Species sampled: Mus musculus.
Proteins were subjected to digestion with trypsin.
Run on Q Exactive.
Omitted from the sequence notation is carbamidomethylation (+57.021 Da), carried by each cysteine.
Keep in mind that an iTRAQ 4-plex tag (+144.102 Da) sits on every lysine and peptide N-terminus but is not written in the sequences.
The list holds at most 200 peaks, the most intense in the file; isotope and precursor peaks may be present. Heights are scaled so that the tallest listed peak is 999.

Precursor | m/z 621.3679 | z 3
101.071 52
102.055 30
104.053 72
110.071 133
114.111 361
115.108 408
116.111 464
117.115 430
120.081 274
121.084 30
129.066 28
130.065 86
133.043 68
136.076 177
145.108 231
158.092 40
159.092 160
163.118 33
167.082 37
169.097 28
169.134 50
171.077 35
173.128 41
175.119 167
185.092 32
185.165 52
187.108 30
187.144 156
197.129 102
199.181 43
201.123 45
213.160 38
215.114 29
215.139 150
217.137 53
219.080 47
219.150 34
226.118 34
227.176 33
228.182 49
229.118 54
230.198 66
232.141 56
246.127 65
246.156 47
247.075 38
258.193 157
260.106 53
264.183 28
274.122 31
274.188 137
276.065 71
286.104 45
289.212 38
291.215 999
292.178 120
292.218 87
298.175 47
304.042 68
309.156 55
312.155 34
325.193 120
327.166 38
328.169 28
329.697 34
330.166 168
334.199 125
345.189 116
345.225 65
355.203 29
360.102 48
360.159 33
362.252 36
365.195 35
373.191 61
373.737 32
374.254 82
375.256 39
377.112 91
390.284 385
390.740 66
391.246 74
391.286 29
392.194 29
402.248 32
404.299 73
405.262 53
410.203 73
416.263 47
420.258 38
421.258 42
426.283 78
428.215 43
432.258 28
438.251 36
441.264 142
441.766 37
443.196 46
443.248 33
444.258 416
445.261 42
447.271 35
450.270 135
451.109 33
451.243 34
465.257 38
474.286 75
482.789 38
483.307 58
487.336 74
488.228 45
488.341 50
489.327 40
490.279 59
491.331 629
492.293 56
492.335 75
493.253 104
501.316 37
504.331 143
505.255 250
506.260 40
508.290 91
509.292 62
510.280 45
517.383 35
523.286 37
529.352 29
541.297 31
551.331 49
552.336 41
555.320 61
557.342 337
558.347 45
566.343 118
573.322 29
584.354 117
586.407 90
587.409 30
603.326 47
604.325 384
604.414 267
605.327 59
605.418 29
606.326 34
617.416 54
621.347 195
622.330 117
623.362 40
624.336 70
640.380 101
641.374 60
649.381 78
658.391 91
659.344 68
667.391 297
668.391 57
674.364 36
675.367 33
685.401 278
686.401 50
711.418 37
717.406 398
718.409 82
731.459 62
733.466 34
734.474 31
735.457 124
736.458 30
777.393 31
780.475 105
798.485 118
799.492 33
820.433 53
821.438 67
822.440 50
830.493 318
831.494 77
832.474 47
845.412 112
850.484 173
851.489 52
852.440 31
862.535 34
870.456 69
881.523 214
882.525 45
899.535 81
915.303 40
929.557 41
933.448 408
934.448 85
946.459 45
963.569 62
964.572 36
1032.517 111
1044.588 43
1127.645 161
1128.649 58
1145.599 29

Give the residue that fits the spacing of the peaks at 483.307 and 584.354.
The separation is 101.047, consistent with threonine (T) at residue mass 101.048.

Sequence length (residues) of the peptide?
The peptide is 15 residues long.

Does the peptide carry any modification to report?
No, none to report.

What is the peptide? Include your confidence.
1. IPAGTTLTLDMLTVK	0.99

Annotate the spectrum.
imm(M) 104.053
reporter 114.111
reporter 115.108
reporter 116.111
reporter 117.115
whole tag 145.108
int. PAG 226.118
a(1) 230.198
b(1) 258.193
y(1)-NH3 274.188
y(1) 291.215
y(1) isotope 292.218
int. TLD-H2O 312.155
int. PAGT 327.166
int. TLD 330.166
int. LDM 360.159
y(2) 390.284
y(2) isotope 391.286
b(3) 426.283
int. PAGTT 428.215
int. LTLD 443.248
b(4) 483.307
y(3) 491.331
y(3) isotope 492.335
int. PAGTTL 541.297
b(5)-H2O 566.343
b(5) 584.354
y(4)-H2O 586.407
y(4)-H2O isotope 587.409
y(4) 604.414
y(4) isotope 605.418
b(6)-H2O 667.391
b(6)-H2O isotope 668.391
b(6) 685.401
b(6) isotope 686.401
y(5) 735.457
y(5) isotope 736.458
b(7)-H2O 780.475
b(7) 798.485
b(7) isotope 799.492
y(6)-H2O 832.474
y(6) 850.484
y(6) isotope 851.489
b(8)-H2O 881.523
b(8)-H2O isotope 882.525
b(8) 899.535
y(7) 963.569
y(7) isotope 964.572
b(10) 1127.645
b(10) isotope 1128.649

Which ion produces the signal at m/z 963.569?
m/z 963.569 represents y(7), namely the last 7 residues (LDMLTVK), charge 1+.

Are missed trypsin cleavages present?
No, none.

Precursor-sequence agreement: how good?
Compared with the calculated m/z (621.3685), the error amounts to -1.0 ppm.

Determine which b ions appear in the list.
b1, b3, b4, b5, b6, b7, b8 and b10.